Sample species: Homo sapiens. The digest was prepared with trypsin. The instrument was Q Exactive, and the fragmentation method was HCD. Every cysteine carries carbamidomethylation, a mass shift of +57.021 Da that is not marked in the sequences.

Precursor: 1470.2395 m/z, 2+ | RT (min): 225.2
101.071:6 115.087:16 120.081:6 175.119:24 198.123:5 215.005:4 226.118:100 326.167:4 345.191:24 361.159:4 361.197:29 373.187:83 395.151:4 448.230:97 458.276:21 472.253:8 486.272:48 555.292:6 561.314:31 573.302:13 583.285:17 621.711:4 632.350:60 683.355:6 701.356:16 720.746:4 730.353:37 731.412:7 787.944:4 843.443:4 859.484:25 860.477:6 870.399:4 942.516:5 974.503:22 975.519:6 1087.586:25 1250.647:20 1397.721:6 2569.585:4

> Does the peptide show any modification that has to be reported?
Yes, it is modified: cyclisation to pyroglutamate on the N-terminus.

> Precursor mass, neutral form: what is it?
Subtract 1.00728 from the m/z and multiply the result by 2: 2938.464 Da.

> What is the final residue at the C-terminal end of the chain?
That is arginine (R).

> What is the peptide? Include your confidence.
{"[Gln->pyro-Glu]-QFVPQFISQLQNEFYLDQVALSWR": 0.99}

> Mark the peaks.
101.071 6 imm. Q
115.087 16 n/a
120.081 6 imm. F
175.119 24 y1
198.123 5 PQ-CO internal
215.005 4 n/a
226.118 100 PQ internal
326.167 4 n/a
345.191 24 n/a
361.159 4 n/a
361.197 29 y2
373.187 83 PQF internal
395.151 4 n/a
448.230 97 y3
458.276 21 n/a
472.253 8 FVPQ internal
486.272 48 PQFI internal
555.292 6 a5
561.314 31 y4
573.302 13 PQFIS internal
583.285 17 b5
621.711 4 n/a
632.350 60 y5
683.355 6 n/a
701.356 16 PQFISQ internal
720.746 4 n/a
730.353 37 b6
731.412 7 y6
787.944 4 n/a
843.443 4 b7
859.484 25 y7
860.477 6 n/a
870.399 4 n/a
942.516 5 n/a
974.503 22 y8
975.519 6 n/a
1087.586 25 y9
1250.647 20 y10
1397.721 6 y11
2569.585 4 n/a